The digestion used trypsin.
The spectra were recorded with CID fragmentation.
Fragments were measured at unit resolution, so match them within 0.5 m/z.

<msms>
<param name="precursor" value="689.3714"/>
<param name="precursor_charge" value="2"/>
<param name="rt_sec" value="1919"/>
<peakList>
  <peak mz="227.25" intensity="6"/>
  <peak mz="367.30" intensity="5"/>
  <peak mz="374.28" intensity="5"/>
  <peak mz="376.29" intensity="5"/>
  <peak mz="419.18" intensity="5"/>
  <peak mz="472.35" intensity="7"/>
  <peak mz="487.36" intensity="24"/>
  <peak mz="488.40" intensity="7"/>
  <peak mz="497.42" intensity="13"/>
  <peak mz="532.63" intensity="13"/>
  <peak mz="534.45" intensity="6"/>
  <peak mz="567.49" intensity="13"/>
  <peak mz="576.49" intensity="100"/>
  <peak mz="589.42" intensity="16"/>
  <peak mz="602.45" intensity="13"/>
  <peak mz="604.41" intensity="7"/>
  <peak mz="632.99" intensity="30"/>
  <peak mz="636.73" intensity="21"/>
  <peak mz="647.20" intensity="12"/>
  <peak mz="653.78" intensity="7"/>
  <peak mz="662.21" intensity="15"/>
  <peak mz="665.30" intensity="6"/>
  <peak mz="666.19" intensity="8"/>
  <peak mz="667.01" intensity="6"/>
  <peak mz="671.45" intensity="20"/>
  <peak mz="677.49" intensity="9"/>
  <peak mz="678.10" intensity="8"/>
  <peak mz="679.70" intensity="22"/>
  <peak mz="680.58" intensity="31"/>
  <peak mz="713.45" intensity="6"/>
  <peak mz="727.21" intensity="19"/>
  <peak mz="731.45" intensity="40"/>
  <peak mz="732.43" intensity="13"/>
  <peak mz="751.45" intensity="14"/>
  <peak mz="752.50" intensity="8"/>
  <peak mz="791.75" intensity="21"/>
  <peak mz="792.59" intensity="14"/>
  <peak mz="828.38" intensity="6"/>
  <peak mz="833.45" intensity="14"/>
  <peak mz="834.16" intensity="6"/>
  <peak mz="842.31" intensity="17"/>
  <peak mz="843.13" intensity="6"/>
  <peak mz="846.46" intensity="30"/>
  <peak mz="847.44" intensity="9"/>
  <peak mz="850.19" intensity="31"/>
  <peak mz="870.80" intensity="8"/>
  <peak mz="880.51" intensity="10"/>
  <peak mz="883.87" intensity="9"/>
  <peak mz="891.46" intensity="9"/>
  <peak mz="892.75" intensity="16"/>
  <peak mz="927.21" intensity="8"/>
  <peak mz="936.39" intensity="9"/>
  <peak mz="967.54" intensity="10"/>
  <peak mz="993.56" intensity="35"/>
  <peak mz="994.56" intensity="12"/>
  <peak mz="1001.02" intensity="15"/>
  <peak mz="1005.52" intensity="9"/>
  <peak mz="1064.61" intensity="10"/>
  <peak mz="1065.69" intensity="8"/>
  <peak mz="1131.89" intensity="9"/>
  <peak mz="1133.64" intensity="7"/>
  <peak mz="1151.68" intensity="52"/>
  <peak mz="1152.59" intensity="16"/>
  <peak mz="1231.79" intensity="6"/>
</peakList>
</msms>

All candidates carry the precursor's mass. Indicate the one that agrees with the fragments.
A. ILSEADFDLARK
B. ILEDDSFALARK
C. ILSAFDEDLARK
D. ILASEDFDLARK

C

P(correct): 99%
What each peak is: 576.49 = y10 2+, 1151.68 = y10, 731.45 = y6, 993.56 = y8, 680.58 = p-H2O 2+, 846.46 = y7, 632.99 = y11 2+, 487.36 = y4, 1152.59 = y10 iso1, 732.43 = y6 iso1, 497.42 = y8 2+, 602.45 = y5, 567.49 = y10-H2O 2+, 994.56 = y8 iso1, 1064.61 = y9, 847.44 = y7 iso1, 891.46 = b8, 1065.69 = y9 iso1, 488.40 = y4 iso1, 1133.64 = y10-H2O, 828.38 = y7-H2O, 227.25 = b2, 713.45 = y6-H2O, 1231.79 = b11, 367.30 = b4-H2O, 374.28 = y3